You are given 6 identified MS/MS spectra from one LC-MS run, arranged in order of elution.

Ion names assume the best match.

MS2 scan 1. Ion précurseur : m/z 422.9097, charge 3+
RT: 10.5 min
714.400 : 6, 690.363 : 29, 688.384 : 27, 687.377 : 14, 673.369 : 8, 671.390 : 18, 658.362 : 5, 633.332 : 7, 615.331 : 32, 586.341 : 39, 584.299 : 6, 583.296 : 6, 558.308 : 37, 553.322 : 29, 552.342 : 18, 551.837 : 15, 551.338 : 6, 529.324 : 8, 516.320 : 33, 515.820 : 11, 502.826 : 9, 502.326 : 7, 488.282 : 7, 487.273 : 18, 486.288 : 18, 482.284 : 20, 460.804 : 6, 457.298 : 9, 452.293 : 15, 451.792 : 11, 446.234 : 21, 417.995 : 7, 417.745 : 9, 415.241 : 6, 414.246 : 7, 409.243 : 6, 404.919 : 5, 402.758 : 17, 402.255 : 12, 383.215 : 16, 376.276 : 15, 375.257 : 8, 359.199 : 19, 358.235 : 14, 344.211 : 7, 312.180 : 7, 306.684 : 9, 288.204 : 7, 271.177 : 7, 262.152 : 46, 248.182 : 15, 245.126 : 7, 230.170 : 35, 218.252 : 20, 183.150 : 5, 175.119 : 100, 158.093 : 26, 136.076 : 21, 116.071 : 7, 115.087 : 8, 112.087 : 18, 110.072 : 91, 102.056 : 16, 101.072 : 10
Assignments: y1 (175.119) | y2 (312.180) | y3 (383.215) | y4 (482.284) | y5 (553.322) | b2 (486.288) | b3 (615.331) | b4 (714.400) | y1-NH3 (158.093) | immonium Q (101.072) | immonium E (102.056) | immonium H (110.072) | immonium R-NH3 (112.087) | cleaved tag (230.170)
Best candidate: (tmt)-QQEVAVAHR (near certain, 99%)
Calculated monoisotopic mass: 1265.7043 Da | Precursor mass error: +2.3 ppm | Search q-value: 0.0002

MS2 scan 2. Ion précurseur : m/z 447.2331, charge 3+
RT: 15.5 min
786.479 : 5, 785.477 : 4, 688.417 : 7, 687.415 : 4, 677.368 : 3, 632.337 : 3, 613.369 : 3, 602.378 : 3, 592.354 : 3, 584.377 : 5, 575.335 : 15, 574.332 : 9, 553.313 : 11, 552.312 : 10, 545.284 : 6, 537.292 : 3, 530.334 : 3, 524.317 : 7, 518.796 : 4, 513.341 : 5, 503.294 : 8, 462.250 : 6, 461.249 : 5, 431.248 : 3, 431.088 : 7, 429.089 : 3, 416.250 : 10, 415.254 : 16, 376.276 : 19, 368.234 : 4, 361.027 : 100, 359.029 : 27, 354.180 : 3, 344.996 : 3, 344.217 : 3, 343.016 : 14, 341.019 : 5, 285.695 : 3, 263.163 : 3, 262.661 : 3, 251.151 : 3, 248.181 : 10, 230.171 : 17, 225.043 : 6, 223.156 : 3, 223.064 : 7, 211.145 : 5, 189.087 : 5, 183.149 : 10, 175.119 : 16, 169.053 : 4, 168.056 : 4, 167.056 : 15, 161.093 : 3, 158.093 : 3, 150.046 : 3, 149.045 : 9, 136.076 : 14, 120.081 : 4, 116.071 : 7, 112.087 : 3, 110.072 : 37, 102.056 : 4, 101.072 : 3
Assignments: y1 (175.119) | y4 (503.294) | y5 (632.337) | b1 (344.217) | b2 (431.248) | b3 (545.284) | y1-NH3 (158.093) | immonium Q (101.072) | immonium E (102.056) | immonium R-NH3 (112.087) | immonium Y (136.076) | cleaved tag (230.171)
Best candidate: (tmt)-NSNYESIQR (very likely, 90%)
Calculated monoisotopic mass: 1338.6731 Da | Precursor mass error: +3.3 ppm | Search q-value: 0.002 | Taxon: Rattus norvegicus

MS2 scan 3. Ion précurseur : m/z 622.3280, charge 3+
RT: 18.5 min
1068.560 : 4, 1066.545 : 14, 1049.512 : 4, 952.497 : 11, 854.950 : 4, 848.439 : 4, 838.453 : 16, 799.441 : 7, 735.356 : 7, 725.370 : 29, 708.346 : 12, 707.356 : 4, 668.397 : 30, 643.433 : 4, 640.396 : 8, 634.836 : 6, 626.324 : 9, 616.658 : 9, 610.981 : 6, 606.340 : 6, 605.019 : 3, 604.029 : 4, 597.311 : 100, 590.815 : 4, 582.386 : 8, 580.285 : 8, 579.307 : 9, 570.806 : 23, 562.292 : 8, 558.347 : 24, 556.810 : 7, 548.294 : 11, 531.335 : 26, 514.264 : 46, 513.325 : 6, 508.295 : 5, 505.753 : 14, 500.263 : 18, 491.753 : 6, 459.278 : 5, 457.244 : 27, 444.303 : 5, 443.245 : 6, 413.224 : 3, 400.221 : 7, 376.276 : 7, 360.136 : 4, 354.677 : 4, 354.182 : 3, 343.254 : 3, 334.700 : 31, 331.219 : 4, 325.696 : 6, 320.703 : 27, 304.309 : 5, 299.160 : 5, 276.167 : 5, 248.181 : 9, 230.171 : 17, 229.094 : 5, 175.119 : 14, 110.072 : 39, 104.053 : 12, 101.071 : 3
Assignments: y1 (175.119) | y2 (276.167) | y3 (413.224) | y4 (500.263) | y5 (597.311) | y5++ (299.160) | y6 (725.370) | y7 (838.453) | y8 (952.497) | y9 (1066.545) | b1 (343.254) | b2 (444.303) | b3 (531.335) | b4 (668.397) | b4++ (334.700) | b5 (799.441) | b5++ (400.221) | b6++ (457.244) | b7++ (514.264) | b8++ (570.806) | b9++ (634.836) | y5-NH3 (580.285) | y6-H2O (707.356) | y6-NH3 (708.346) | y6-H2O++ (354.182) | y6-NH3++ (354.677) | y9-NH3 (1049.512) | b3-H2O (513.325) | b4-H2O++ (325.696) | b7-NH3++ (505.753) | b8-NH3++ (562.292) | b9-NH3++ (626.324) | a4 (640.396) | prec-NH3+++ (616.658) | int. NN (229.094) | int. MNN (360.136) | immonium Q (101.071) | immonium M (104.053) | immonium H (110.072) | cleaved tag (230.171)
Best candidate: (tmt)-LTSHMNNLQPSHTR (near certain, 99%)
Calculated monoisotopic mass: 1863.9577 Da | Precursor mass error: +2.4 ppm | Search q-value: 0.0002

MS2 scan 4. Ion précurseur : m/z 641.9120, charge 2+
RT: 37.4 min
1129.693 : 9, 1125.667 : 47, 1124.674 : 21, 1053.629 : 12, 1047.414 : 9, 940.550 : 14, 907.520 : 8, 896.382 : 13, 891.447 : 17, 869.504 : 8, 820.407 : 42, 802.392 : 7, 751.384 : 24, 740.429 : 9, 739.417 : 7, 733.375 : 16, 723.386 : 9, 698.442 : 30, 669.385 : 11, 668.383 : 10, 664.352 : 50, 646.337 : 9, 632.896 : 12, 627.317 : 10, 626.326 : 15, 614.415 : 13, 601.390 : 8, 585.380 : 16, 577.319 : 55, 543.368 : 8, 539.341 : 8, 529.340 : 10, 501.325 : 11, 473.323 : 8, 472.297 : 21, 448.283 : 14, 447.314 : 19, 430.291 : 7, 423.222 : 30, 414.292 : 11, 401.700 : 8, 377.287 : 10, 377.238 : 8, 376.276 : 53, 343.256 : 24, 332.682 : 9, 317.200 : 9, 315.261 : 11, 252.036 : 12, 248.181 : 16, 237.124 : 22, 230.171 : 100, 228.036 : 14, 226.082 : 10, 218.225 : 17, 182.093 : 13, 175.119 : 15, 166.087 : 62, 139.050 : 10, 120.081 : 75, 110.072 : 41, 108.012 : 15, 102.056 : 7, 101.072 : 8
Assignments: y1 (376.276) | y2 (447.314) | y4 (601.390) | y5 (698.442) | b1 (343.256) | b2 (472.297) | b3 (585.380) | y2-NH3 (430.291) | a1 (315.261) | immonium E (102.056) | cleaved tag (230.171)
Best candidate: (tmt)-LELPPGAK(tmt) (near certain, 99%)
Calculated monoisotopic mass: 1281.8062 Da | Precursor mass error: +2.5 ppm | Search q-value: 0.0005 | Taxon: Rattus norvegicus

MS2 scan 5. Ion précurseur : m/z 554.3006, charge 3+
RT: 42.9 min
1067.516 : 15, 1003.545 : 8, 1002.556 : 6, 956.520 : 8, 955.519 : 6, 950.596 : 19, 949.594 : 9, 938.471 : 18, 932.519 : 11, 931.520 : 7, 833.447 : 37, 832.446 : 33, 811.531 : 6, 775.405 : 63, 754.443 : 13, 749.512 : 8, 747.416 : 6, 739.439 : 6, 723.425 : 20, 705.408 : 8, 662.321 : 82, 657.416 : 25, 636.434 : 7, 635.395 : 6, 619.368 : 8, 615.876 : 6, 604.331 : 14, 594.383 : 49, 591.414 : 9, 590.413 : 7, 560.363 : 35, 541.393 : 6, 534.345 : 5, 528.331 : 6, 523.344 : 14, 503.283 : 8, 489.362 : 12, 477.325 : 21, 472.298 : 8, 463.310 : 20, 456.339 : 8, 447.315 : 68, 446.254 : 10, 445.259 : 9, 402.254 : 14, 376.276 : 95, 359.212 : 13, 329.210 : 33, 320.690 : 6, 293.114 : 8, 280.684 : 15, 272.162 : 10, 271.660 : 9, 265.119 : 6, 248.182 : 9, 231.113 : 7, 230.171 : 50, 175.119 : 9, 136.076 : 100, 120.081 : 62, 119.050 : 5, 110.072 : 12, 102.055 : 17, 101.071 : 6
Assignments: y1 (376.276) | y2 (447.315) | y3 (594.383) | y4 (723.425) | b4 (662.321) | b5 (775.405) | b6 (938.471) | b7 (1067.516) | y4-H2O (705.408) | a5 (747.416) | int. YE-CO (265.119) | int. YE (293.114) | immonium E (102.055) | immonium F (120.081) | immonium Y (136.076) | cleaved tag (230.171)
Best candidate: (tmt)-TDTDLYEFAK(tmt) (near certain, 99%)
Calculated monoisotopic mass: 1659.8761 Da | Precursor mass error: +2.3 ppm | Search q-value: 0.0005 | Taxon: Rattus norvegicus

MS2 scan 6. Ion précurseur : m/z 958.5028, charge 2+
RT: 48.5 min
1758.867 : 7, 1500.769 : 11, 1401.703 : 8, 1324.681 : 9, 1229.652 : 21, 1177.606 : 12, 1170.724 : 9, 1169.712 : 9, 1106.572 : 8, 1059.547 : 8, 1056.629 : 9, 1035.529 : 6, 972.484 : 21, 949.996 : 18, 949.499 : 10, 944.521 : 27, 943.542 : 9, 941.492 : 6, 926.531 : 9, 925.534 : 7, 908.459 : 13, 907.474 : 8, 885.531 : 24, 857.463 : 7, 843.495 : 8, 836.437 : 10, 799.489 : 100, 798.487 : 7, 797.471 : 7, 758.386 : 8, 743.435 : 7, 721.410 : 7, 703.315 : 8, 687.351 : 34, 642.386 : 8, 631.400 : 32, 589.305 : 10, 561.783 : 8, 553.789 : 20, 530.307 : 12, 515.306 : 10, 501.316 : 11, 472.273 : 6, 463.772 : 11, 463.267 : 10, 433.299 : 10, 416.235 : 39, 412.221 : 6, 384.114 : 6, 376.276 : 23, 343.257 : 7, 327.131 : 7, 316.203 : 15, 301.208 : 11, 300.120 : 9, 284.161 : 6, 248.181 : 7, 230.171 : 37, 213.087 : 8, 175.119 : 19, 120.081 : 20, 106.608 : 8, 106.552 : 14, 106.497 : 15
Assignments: y1 (175.119) | y4 (530.307) | y8 (944.521) | y9 (1059.547) | y11 (1229.652) | y13 (1401.703) | y14 (1500.769) | b1 (301.208) | b2 (416.235) | b3 (515.306) | b5 (687.351) | b6 (758.386) | b7 (857.463) | b8 (972.484) | prec-H2O++ (949.499) | prec-NH3++ (949.996) | cleaved tag (230.171)
Best candidate: (tmt)-ADVGDAVDTALEQLNR (near certain, 99%)
Calculated monoisotopic mass: 1914.9850 Da | Precursor mass error: +3.2 ppm | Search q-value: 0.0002 | Taxon: Rattus norvegicus

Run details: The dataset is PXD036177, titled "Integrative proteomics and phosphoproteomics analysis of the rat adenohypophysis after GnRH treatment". Species: Rattus norvegicus. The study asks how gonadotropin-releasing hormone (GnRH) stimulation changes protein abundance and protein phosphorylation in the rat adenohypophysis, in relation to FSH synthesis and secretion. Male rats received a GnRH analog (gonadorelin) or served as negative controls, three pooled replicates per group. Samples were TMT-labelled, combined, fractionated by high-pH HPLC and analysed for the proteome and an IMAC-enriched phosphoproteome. The sample: material: adenohypophysis; multiplexed conditions: negative control and GnRH (gonadorelin) treated. Digest: trypsin. Fragmentation: HCD; instrument: Q Exactive HF.